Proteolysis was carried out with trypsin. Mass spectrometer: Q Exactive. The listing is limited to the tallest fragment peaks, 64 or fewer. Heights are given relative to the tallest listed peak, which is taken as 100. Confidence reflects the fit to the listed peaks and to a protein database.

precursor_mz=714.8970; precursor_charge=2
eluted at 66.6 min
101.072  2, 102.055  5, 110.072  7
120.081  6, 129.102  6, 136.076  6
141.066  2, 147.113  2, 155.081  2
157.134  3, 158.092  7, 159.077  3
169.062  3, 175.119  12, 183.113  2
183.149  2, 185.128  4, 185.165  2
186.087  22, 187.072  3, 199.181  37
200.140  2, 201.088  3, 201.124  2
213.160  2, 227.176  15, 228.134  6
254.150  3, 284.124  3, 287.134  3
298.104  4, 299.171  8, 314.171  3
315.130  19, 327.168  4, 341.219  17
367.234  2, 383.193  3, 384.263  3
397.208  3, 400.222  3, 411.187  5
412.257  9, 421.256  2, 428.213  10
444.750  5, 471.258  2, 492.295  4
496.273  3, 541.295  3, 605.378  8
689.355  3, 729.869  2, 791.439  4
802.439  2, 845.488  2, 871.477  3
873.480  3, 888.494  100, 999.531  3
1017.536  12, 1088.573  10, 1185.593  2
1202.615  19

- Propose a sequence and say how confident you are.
  LINAEPGEIAFVR
Chance of being right: 0.99

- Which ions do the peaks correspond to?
  Imm-E (102.06); Imm-F (120.08); internal PG (155.08); internal IA-CO (157.13); y1-NH3 (158.09); internal GE-CO (159.08); internal GE-H2O (169.06); y1 (175.12); internal IA (185.13); internal NA (186.09); internal GE (187.07); a2 (199.18); internal IN-CO (200.14); internal AE (201.09); b2 (227.18); internal IN (228.13); internal EPG (284.12); internal INA (299.17); internal EIA (314.17); internal NAE (315.13); b3 (341.22); a4 (384.26); internal PGEI (397.21); b4 (412.26); y3 (421.26); internal INAE (428.21); y8²⁺ (444.75); y4 (492.30); b5 (541.30); y5 (605.38); y7 (791.44); y8 (888.49); y9-H2O (999.53); y9 (1017.54); y10 (1088.57); y11-NH3 (1185.59); y11 (1202.62)